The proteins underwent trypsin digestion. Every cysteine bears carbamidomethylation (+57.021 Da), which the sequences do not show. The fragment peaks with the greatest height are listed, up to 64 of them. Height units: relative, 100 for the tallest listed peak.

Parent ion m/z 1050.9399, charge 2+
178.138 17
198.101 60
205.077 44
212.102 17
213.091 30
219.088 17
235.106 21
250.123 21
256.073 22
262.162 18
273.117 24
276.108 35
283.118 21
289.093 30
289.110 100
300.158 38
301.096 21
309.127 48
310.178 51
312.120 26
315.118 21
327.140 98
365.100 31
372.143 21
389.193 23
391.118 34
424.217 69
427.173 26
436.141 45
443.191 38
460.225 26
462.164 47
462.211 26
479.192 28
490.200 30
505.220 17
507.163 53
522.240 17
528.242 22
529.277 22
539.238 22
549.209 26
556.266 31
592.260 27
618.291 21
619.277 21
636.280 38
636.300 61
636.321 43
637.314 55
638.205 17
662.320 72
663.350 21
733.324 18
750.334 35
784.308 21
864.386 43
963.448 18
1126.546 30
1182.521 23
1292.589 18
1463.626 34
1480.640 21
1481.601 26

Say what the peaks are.
mz,ion
310.178,y_2 +YK
424.217,y_3 +N
539.238,y_4 +D
636.300,y_5 +P
750.334,y_6 +N
864.386,y_7 +N
963.448,y_8 +V
1481.601,y_13
289.093,b_3 +ACG
436.141,b_4 +M(ox)
507.163,b_5 +A
618.291,y_5-H2O
619.277,y_5-NH3
733.324,y_6-NH3
1292.589,y_11-NH3
1463.626,y_13-H2O
462.164,internal-DQSM

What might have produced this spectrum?
1. ACGM(ox)AIGDQSMVNNPDNYK [99%]

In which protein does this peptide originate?
Vacuolating cytotoxin autotransporter (vacA, Q48247, Helicobacter pylori), residues 789 to 807; it is shared, with other genes numbering 1.

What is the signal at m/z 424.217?
The peak at m/z 424.217 is assigned to y_3, which represents the last 3 residues (NYK), charge 1+.

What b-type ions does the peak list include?
b3, b4 and b5.

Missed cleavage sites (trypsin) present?
Missed cleavages: none.